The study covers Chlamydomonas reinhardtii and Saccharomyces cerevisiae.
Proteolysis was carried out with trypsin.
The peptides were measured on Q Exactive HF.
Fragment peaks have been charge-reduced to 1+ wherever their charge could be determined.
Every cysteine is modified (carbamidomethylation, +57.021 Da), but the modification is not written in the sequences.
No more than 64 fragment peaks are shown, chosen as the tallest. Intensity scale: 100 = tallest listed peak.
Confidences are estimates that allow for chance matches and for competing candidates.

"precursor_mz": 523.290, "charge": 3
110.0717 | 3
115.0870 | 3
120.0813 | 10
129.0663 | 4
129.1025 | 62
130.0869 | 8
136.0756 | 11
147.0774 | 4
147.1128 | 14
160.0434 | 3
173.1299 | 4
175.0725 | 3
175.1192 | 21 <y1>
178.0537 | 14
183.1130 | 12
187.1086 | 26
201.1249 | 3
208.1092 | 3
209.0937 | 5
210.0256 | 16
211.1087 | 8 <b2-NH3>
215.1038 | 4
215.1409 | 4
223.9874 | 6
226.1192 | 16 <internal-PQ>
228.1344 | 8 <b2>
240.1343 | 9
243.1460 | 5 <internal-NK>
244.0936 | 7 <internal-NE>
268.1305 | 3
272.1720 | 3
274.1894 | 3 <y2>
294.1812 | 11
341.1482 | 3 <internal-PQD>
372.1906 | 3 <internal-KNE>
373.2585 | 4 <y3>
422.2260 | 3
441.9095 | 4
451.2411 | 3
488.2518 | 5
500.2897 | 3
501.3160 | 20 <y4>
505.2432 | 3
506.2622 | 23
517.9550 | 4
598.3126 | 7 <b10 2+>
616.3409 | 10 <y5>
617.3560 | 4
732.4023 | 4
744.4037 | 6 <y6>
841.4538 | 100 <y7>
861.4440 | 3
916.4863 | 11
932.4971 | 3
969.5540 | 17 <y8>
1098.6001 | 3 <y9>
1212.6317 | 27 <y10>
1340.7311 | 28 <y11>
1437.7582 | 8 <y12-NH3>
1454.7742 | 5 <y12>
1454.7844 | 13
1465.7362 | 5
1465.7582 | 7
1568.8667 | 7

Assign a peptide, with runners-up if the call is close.
LNKNEKPQDQVVR (high)

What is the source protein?
Protein TMA108 (TMA108, P40462, Saccharomyces cerevisiae), residues 839 to 851.

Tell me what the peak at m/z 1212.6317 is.
Ion: y10. m/z: 1212.6317. Corresponds to the last 10 residues (NEKPQDQVVR), charge 1+.

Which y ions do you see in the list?
y1, y2, y3, y4, y5, y6, y7, y8, y9, y10, y11 and y12.